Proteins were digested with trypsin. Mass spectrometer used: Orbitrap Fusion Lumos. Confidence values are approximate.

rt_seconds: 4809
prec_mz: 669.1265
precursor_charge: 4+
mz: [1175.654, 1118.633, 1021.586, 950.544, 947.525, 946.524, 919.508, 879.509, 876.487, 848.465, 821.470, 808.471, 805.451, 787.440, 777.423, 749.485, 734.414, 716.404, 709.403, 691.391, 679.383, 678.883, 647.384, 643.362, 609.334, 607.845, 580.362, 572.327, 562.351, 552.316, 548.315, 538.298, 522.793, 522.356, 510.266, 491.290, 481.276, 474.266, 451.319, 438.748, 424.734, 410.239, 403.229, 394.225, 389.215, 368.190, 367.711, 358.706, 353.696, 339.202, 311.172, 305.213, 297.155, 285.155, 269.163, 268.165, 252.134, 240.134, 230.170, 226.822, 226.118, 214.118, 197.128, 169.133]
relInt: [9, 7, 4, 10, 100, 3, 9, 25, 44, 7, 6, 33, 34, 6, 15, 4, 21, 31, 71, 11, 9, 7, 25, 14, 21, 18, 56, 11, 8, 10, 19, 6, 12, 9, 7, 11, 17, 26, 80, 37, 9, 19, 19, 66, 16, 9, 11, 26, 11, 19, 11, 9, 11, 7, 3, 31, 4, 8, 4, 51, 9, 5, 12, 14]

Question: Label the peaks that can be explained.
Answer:
* 451.319 = y1 +K[TMTpro]
* 580.362 = y2 +E
* 709.403 = y3 +E
* 808.471 = y4 +V
* 879.509 = y5 +A
* 950.544 = y6 +A
* 1021.586 = y7 +A
* 1118.633 = y8 +P
* 1175.654 = y9 +G
* 491.290 = b1 +[TMTpro]-W
* 548.315 = b2 +G
* 647.384 = b3 +V
* 734.414 = b4 +S
* 805.451 = b5 +A
* 876.487 = b6 +A
* 947.525 = b7 +A
* 562.351 = y2-H2O
* 691.391 = y3-H2O
* 716.404 = b4-H2O
* 787.440 = b5-H2O
* 169.133 = internal PV-CO
* 197.128 = internal PV
* 214.118 = internal AAA
* 226.118 = internal AGP
* 240.134 = internal AAP
* 268.165 = internal APV
* 285.155 = internal AAAA
* 297.155 = internal AAGP
* 311.172 = internal AAAP
* 339.202 = internal AAPV
* 410.239 = internal PVAAA
* 481.276 = internal PVAAAA
* 305.213 = tag ion

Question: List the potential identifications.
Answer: [TMTpro]-WGVSAAAPVAAAAAGPAAAVEEK[TMTpro]
Chance of being right: 0.99

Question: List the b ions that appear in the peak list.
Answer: b1, b2, b3, b4, b5, b6 and b7.